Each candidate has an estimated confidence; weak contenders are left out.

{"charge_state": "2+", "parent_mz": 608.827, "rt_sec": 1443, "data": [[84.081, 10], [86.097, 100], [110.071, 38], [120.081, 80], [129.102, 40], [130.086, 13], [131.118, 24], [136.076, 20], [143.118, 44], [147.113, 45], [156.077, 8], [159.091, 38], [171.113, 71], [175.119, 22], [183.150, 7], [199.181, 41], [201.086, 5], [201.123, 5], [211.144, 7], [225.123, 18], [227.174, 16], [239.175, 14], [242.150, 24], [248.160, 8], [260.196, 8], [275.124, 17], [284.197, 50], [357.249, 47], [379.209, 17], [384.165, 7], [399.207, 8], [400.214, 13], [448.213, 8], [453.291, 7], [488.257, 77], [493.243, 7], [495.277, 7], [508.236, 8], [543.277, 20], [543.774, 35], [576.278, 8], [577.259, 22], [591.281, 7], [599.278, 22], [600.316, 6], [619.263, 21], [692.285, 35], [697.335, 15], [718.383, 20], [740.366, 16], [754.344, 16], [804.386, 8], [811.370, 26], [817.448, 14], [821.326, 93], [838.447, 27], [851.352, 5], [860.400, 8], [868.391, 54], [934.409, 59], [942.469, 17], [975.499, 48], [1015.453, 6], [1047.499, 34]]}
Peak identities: y1 at 147.11 | y2 at 260.20 | y3 at 357.25 | y7 at 838.45 | y8 at 975.50 | y8²⁺ at 488.26 | b2 at 242.15 | b3 at 379.21 | b6 at 697.34 | b7 at 860.40 | y1-H2O at 129.10 | y1-NH3 at 130.09 | y9-NH3²⁺ at 543.77 | b2-NH3 at 225.12 | parent-NH3²⁺ at 600.32 | imm(K-NH3) at 84.08 | imm(L/I) at 86.10 | imm(H) at 110.07 | imm(F) at 120.08 | imm(Y) at 136.08
Call: IQHGNFYPLK
Confidence in the match: almost certain, 99%
Close rivals: -
PTMs: none; Molecular formula: C58H85N15O14; Intensity explained: 42%; Source protein: Obscurin (PSYICH_LOCUS8494, A0A9P0GFX6); Measured neutral mass: 1215.639 Da; Residues whose order the peaks leave open: I1-Q2, G4-F6
Probably co-isolated: AVLIEDEGESR (2+), giving b2 at 171.11 | y1 at 175.12 | b3 at 284.20 | y4 at 448.21 | y5 at 577.26 | y6 at 692.29 | y7 at 821.33 | y8 at 934.41 | y9 at 1047.50

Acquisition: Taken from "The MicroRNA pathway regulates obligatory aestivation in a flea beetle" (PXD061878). Species of origin: Psylliodes chrysocephalus. Sample details: material: whole body, adult females (pool of 4). Cleavage enzyme: trypsin. The measurements used Q Exactive as the mass spectrometer and HCD for fragmentation.